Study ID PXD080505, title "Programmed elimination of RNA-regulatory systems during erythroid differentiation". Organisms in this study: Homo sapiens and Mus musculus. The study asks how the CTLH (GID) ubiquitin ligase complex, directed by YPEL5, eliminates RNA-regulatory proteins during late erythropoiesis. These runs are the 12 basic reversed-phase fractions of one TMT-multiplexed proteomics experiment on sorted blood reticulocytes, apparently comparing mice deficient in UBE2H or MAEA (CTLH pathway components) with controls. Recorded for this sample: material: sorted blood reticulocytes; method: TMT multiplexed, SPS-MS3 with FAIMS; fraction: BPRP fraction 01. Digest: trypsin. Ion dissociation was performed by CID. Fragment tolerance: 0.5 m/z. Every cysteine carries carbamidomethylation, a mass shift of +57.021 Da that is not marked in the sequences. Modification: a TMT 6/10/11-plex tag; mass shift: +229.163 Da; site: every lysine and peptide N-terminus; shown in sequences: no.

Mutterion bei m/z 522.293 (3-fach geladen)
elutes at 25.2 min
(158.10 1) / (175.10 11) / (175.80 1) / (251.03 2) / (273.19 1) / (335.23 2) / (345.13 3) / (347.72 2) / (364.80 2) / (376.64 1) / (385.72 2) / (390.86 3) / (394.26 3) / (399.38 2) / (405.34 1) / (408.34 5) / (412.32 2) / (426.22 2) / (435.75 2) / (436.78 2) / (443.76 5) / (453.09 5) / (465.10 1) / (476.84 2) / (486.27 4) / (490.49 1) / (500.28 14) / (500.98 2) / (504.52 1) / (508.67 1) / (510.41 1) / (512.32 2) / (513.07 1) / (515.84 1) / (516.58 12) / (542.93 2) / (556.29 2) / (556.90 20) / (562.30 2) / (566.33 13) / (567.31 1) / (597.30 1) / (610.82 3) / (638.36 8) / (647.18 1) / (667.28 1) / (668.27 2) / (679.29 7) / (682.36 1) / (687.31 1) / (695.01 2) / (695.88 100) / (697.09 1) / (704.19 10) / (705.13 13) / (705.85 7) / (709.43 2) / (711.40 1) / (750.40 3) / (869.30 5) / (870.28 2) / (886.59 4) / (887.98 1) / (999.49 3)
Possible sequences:
* DRLNSAIIYDR, confident, 99%
Chemical formula: C65[13C]4H114N19[15N]O21 | Calculated mass: 1563.8572 Da | Intensity explained: 66% | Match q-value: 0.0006 | Precursor neutral mass: 1563.857 Da | Residues the ladder does not order: L3-S5
Explained peaks:
(158.10 1) <?> / (175.10 11) <y1+> / (175.80 1) <?> / (251.03 2) <b2++> / (273.19 1) <?> / (335.23 2) <?> / (345.13 3) <b1+> / (347.72 2) <?> / (364.80 2) <?> / (376.64 1) <?> / (385.72 2) <?> / (390.86 3) <?> / (394.26 3) <?> / (399.38 2) <?> / (405.34 1) <?> / (408.34 5) <b5++> / (412.32 2) <?> / (426.22 2) <?> / (435.75 2) <?> / (436.78 2) <?> / (443.76 5) <b6++> / (453.09 5) <y3+> / (465.10 1) <?> / (476.84 2) <?> / (486.27 4) <?> / (490.49 1) <?> / (500.28 14) <b7++> / (500.98 2) <?> / (504.52 1) <?> / (508.67 1) <?> / (510.41 1) <?> / (512.32 2) <?> / (513.07 1) <?> / (515.84 1) <?> / (516.58 12) <precursor-H2O+++> / (542.93 2) <?> / (556.29 2) <?> / (556.90 20) <b8++> / (562.30 2) <?> / (566.33 13) <y4+> / (567.31 1) <y4+ M+1> / (597.30 1) <?> / (610.82 3) <y10++> / (638.36 8) <b9++> / (647.18 1) <?> / (667.28 1) <?> / (668.27 2) <?> / (679.29 7) <y5+> / (682.36 1) <?> / (687.31 1) <?> / (695.01 2) <?> / (695.88 100) <b10++> / (697.09 1) <?> / (704.19 10) <?> / (705.13 13) <?> / (705.85 7) <?> / (709.43 2) <?> / (711.40 1) <?> / (750.40 3) <y6+> / (869.30 5) <?> / (870.28 2) <?> / (886.59 4) <?> / (887.98 1) <?> / (999.49 3) <b7+>